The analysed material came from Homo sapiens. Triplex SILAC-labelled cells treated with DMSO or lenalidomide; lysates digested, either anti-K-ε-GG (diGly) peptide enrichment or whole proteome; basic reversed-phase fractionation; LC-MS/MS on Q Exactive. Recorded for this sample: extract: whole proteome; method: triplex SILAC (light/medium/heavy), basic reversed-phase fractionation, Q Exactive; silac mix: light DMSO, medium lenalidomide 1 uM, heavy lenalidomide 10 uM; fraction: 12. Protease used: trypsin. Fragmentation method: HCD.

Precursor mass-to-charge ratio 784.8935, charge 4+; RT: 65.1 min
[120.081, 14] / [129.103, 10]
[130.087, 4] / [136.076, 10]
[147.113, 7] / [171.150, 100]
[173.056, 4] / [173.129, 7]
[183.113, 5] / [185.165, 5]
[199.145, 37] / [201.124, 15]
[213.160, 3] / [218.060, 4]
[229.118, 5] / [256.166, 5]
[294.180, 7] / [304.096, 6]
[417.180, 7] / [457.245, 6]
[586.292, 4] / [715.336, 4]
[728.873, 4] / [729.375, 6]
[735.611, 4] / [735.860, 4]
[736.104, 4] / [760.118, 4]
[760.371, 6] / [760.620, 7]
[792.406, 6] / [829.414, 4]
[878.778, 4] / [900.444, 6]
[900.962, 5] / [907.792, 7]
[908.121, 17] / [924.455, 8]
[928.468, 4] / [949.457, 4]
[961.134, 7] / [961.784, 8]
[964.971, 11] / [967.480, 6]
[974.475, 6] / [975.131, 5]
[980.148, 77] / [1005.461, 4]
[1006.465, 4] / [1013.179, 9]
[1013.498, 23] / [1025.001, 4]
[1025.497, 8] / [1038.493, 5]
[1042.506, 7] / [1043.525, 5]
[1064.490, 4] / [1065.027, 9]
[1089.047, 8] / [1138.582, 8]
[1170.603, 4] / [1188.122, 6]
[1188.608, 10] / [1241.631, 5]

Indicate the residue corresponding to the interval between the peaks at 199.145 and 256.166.
The gap amounts to 57.021; the matching residue is glycine (G) at residue mass 57.021.

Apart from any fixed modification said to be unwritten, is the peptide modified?
Yes. Present: carbamidomethylation on C4 and carbamidomethylation on C6.

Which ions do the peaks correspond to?
y1 +K: 147.11
y2 +F: 294.18
y3 +Y: 457.25
y4 +E: 586.29
y5 +E: 715.34
y8 +DVI: 1042.51
y9 +K: 1170.60
y10 +A: 1241.63
y12^2 +SQ: 728.87
y16^2: 967.48
y17^2 +D: 1025.00
y18^2 +K: 1089.05
y19^2 +V: 1138.58
y20^2 +V: 1188.12
y20^3: 792.41
y22^3 +C[Carbamidomethyl]V: 878.78
y23^3 +S: 907.79
y24^3 +C[Carbamidomethyl]: 961.13
y25^3 +G: 980.15
y26^3 +V: 1013.18
b2 +VV: 199.15
b3 +G: 256.17
y1-18: 129.10
y1-17: 130.09
y8-17: 1025.50
a2: 171.15
VI-28 internal: 185.17
VI internal: 213.16
GC[Carbamidomethyl] internal: 218.06
F immonium: 120.08
Y immonium: 136.08
y12^2 iso1: 729.38
y23^3 iso1: 908.12

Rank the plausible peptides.
VVGC[Carbamidomethyl]SC[Carbamidomethyl]VVVKDYGKESQAKDVIEEYFK (0.99)

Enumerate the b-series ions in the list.
b2 and b3.

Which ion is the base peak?
m/z 171.150 is assigned as a2, that is, the first 2 residues (VV), charge 1+, minus CO.

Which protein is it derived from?
Small ribosomal subunit protein eS12 (RPS12, P25398), residues 103 to 129.